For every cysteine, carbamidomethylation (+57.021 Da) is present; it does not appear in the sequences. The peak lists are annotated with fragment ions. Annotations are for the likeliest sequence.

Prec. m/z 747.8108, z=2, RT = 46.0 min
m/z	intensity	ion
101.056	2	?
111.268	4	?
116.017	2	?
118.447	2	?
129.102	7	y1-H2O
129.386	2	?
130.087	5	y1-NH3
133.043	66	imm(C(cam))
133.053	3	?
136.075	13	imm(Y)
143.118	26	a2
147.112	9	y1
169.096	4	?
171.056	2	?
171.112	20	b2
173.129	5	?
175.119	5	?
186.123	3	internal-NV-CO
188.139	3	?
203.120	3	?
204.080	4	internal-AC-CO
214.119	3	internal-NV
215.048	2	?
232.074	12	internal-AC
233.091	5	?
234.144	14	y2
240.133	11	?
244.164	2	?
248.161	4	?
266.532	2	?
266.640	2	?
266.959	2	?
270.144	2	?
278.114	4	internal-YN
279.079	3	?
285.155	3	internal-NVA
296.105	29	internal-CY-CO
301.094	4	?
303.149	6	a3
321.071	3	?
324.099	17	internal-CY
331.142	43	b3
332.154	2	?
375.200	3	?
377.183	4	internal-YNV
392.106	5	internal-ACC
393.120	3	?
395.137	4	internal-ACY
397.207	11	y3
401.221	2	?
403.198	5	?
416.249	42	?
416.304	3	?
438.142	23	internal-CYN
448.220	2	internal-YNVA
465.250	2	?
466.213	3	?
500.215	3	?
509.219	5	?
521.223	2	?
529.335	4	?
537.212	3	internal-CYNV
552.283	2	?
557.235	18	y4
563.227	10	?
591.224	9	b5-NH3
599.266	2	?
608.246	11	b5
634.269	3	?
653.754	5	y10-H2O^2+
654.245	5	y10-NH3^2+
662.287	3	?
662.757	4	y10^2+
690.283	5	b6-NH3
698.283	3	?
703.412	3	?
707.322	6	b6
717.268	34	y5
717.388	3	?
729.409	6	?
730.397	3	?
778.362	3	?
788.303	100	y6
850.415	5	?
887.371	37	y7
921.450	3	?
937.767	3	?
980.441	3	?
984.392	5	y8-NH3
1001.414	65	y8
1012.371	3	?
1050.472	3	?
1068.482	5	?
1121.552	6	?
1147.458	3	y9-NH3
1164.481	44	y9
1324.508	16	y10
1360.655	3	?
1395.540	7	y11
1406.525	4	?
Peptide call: VACYNVACCYSK
Certainty: secure, 99%
Molecular formula: C62H95N17O20S3; Error: -2.1 ppm; Bonds covered: 11 of 11; Source protein: Uncharacterized protein (AXG93_2278s1080, A0A176WG27); Position in protein: 249-260; Organism: Marchantia polymorpha; Measured neutral mass: 1493.607 Da; Order taken from the database: none

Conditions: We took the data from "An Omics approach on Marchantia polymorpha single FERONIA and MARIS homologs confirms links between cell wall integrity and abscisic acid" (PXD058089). This one is from Marchantia polymorpha. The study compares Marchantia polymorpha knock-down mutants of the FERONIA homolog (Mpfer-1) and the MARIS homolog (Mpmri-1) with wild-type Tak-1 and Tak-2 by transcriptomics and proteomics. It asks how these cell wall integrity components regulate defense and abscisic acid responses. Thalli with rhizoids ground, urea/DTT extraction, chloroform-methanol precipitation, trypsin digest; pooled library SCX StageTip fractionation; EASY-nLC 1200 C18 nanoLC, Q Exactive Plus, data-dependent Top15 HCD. Sample details: run type: fraction series; material: thallus with rhizoids; pooled conditions: Tak-1, Tak-2, Mpfer-1, Mpmri-1; extract: strong cation exchange fractionation; fraction: SCX fraction 5. Protease: trypsin. Fragmentation by HCD; spectra measured on Q Exactive Plus.